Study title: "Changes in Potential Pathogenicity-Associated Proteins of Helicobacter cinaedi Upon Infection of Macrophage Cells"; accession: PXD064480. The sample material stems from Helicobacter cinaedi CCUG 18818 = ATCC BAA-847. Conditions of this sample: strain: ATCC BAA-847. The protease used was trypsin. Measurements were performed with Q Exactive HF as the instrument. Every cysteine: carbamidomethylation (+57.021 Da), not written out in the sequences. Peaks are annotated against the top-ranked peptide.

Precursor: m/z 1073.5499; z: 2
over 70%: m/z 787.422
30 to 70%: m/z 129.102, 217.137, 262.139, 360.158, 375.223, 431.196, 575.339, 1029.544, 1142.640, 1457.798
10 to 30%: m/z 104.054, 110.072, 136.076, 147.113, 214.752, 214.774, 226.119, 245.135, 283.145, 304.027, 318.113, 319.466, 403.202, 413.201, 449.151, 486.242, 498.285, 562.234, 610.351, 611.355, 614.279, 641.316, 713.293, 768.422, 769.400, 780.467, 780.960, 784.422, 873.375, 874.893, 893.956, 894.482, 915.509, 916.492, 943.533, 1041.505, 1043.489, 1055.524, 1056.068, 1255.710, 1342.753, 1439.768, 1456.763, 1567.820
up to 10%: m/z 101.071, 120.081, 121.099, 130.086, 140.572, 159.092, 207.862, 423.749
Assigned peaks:
147.113	y1
262.139	y2
375.223	y3
575.339	y5
787.422	y7
915.509	y8
1142.640	y10
1255.710	y11
1342.753	y12
245.135	b2
360.158	b3
431.196	b4
562.234	b5
129.102	y1-H2O
130.086	y1-NH3
769.400	y7-H2O
1439.768	y13-NH3
1567.820	y14-NH3
784.422	y14-NH3++
217.137	a2
403.202	a4
318.113	int DAM
413.201	int PDSI
641.316	int PDSILD
101.071	immonium Q
104.054	immonium M
Putative peptide: MLDAMQNSILNKPDSILDK (almost certain)
Modifications: none; Calculated mass: 2145.0810 Da; Mass error: +2.0 ppm; Explained intensity: 55%; Bonds covered: 13 of 18; Protein: Uncharacterized protein (HCBAA847_1766, A0AAI8MPG8); Species: Helicobacter cinaedi; Observed mass: 2145.085 Da